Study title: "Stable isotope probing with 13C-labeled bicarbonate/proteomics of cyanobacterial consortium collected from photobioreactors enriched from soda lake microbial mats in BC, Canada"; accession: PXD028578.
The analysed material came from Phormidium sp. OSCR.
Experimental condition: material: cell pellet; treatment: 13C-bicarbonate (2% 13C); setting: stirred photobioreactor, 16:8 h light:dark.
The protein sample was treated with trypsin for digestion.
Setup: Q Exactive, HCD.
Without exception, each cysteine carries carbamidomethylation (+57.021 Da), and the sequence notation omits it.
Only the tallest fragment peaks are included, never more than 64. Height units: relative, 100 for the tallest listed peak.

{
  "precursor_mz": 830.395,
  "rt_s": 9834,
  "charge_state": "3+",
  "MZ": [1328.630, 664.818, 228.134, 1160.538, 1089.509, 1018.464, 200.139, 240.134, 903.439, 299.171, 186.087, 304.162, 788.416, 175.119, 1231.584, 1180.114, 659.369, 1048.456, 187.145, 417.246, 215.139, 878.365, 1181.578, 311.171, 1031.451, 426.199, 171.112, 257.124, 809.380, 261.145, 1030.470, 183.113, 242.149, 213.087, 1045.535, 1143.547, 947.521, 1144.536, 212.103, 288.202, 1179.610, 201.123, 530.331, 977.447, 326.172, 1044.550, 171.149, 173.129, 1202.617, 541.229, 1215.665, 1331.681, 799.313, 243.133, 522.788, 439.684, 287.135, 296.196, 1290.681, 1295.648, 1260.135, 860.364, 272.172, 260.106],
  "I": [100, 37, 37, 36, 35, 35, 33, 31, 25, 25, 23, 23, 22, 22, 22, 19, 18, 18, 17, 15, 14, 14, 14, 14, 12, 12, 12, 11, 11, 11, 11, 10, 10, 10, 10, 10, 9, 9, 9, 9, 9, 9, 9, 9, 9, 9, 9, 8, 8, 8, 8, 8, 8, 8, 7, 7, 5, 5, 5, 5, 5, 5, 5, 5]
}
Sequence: GQATGYDNAVALPAAADDEEIIRE
How sure: firm, 99%
Calculated monoisotopic mass: 2488.1718 Da; Explained intensity: 61%; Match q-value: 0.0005; Precursor neutral mass: 2488.163 Da; Stretches of unproven order: G1-Q2, T4-A9, R23-E24
Interpreted peaks:
y12 1328.630
y12++ 664.818
y10 1160.538
y9 1089.509
y8 1018.464
int(PAA) 240.134
y7 903.439
b2 186.087
y2 304.162
y6 788.416
y11 1231.584
y5 659.369
b11 1048.456
y3 417.246
int(EI-CO) 215.139
b9 878.365
int(PAAA) 311.171
b11-NH3 1031.451
int(PAAAD) 426.199
int(AV) 171.112
b3 257.124
b11-H2O 1030.470
int(AVA) 242.149
b12-H2O 1143.547
b12-NH3 1144.536
y4 530.331
b10 977.447
int(EI) 243.133
y2-NH3 287.135
b9-H2O 860.364